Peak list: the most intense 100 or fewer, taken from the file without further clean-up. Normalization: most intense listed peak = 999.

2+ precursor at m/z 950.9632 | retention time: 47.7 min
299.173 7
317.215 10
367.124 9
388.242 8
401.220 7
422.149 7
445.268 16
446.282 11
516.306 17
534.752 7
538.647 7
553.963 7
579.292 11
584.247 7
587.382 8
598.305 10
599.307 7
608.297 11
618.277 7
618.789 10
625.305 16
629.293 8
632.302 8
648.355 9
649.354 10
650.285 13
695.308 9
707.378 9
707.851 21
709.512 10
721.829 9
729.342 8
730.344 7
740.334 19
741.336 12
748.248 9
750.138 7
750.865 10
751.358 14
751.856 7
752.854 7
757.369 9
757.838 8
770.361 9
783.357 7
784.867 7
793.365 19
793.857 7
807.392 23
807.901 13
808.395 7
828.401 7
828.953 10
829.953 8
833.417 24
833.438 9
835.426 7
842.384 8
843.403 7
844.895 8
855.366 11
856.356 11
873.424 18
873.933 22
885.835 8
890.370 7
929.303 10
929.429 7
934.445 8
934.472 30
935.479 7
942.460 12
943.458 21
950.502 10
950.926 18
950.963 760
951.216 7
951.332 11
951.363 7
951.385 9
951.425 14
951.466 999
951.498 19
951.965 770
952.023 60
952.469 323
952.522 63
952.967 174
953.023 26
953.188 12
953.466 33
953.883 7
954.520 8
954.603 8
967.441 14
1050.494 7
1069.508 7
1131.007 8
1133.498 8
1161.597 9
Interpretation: GVMLSHDNITWMAGAVAK [90%]
Modified residues: none
Molecular formula: C83H133N23O24S2
Share of listed intensity explained: 24%
Cleavages seen: 10 of 17
Observed mass: 1899.912 Da
What each peak is: 950.963 is precursor^2; 934.472 is y9; 807.392 is y15^2; 740.334 is b7; 516.306 is y6; 625.305 is b6; 445.268 is y5; 967.441 is b9; 807.901 is y15^2+i; 741.336 is b7+i; 942.460 is precursor-17^2; 750.865 is y14^2; 618.789 is b11-18^2; 317.215 is y3; 833.438 is y8; 1161.597 is y11; 842.384 is b16^2; 534.752 is b10^2; 401.220 is b4; 935.479 is y9+i; 1050.494 is b10-18

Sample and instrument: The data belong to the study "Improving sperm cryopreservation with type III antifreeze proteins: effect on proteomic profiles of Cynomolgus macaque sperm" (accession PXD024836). Sample conditions: organism: Macaca fascicularis; material: sperm. Digestion of the proteins employed trypsin. These spectra were measured on timsTOF Pro.